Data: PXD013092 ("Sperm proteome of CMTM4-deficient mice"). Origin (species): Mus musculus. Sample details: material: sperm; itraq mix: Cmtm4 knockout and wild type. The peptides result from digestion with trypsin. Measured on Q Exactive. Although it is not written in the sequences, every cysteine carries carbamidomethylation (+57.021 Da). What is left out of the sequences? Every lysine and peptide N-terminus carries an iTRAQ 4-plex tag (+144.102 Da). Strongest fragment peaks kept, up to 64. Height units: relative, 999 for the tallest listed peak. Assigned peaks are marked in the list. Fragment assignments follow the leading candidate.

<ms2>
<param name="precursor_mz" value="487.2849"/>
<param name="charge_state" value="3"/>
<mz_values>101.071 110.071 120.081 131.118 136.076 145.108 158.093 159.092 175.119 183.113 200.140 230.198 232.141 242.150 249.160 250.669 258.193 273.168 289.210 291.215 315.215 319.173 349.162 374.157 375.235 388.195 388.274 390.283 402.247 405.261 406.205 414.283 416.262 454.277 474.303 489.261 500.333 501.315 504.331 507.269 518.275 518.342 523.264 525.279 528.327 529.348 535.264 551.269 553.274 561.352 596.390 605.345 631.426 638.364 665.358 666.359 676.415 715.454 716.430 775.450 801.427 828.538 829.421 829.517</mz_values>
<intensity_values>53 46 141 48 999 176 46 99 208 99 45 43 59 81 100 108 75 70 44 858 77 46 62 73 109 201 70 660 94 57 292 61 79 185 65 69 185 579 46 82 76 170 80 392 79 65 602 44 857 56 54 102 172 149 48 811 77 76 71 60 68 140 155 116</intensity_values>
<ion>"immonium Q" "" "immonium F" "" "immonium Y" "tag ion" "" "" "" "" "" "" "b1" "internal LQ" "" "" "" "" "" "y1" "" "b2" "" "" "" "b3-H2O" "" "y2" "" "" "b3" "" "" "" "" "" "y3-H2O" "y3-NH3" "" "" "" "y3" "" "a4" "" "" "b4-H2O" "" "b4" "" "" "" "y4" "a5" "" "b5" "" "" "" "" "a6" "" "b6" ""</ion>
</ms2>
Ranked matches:
* SSSFLYLQVK - very strong, 99%
Modifications: only the fixed ones
Formula: C63[13C]6H110N14[15N]2O18
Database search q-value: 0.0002
Protein match: Protein HTATIP2 (Htatip2, Q9Z2G9)
Location: 138-147
Species: Mus musculus
Measured neutral mass: 1458.833 Da
Order not fixed by the main ion series: none